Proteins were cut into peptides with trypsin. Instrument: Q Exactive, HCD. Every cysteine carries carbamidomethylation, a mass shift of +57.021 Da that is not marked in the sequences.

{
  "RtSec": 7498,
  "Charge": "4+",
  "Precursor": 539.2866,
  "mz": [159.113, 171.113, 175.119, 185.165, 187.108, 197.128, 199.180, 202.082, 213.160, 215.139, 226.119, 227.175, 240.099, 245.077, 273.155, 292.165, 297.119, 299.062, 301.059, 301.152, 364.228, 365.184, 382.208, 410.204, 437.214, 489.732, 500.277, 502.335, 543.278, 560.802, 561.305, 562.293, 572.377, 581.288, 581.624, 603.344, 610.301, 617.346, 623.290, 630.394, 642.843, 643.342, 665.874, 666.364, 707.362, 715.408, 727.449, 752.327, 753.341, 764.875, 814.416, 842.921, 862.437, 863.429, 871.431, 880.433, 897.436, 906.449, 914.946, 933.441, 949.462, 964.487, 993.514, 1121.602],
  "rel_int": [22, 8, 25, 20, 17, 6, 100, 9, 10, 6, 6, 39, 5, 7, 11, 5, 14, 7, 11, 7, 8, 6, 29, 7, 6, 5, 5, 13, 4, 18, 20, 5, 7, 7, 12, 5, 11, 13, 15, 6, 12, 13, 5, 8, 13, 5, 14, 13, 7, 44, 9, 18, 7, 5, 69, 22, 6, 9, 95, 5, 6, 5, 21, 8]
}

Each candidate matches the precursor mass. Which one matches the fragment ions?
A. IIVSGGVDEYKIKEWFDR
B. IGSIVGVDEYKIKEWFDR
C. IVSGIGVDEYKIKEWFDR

IIVSGGVDEYKIKEWFDR, choice A. Count of matched b and y ions: 20 for A, 16 for B and 16 for C.

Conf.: 0.99
Explained peaks: 159.113 = internal VS-CO, 175.119 = y1, 185.165 = internal IV-CO, 187.108 = internal VS, 199.180 = a2, 202.082 = internal SGG, 213.160 = internal IV, 227.175 = b2, 245.077 = internal DE, 292.165 = internal YK, 301.152 = internal VSGG, 437.214 = y3, 543.278 = y12^3, 561.305 = y8^2, 581.288 = y14^3, 581.624 = y14^3 13C, 610.301 = y15^3, 623.290 = y4, 642.843 = y9^2, 643.342 = y9^2 13C, 707.362 = y10^2, 752.327 = y5, 764.875 = y11^2, 814.416 = y12^2, 842.921 = y13^2, 871.431 = y14^2, 880.433 = y6, 914.946 = y15^2, 964.487 = y16^2, 993.514 = y7, 1121.602 = y8